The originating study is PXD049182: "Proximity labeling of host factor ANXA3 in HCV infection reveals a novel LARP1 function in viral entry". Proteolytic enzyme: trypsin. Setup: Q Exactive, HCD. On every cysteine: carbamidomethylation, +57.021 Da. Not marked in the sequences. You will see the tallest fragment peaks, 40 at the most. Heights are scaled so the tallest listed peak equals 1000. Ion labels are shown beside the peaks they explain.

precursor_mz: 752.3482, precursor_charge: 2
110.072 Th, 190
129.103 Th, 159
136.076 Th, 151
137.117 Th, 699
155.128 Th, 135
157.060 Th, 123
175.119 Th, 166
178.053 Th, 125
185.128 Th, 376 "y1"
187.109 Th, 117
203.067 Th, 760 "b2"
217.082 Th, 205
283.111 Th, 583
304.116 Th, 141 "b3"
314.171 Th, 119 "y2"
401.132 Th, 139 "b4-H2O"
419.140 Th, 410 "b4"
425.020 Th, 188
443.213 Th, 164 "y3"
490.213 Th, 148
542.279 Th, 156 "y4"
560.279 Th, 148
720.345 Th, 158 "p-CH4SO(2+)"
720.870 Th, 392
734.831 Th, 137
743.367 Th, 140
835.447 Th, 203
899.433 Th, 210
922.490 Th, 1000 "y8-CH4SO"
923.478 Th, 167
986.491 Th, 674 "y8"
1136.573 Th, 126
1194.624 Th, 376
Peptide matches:
1. SDTDVSM[Oxidation]PLVEER[Label:13C(6)15N(4)] | 99%
Matched intensity: 46%
Bonds covered: 8 of 12
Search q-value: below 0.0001
From protein: Queuosine 5'-phosphate N-glycosylase/hydrolase (QNG1, Q5T6V5)
Residues whose order the peaks leave open: S1-D2, S6-L9